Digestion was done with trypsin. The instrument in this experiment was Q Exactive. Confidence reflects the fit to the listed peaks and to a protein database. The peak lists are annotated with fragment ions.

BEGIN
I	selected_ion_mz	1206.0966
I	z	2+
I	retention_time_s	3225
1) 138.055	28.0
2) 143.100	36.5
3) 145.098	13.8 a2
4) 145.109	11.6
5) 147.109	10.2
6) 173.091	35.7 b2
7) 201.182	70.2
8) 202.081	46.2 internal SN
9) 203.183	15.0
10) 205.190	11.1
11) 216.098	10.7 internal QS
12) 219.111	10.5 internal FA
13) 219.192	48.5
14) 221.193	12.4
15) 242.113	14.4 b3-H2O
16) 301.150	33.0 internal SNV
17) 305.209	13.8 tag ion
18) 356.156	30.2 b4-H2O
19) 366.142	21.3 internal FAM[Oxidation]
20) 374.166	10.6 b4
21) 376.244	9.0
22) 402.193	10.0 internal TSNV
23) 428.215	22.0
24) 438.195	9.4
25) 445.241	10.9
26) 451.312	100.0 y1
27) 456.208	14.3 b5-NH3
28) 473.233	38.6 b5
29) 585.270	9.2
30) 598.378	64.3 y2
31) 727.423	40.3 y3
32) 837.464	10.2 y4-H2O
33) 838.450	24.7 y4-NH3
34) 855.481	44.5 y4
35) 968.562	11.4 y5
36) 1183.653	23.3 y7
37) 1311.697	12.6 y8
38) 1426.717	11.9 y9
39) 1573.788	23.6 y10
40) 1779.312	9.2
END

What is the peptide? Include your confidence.
ATSNVFAM[Oxidation]FDQSQIQEFK[iTRAQ8plex]
Confidence in the match: 99%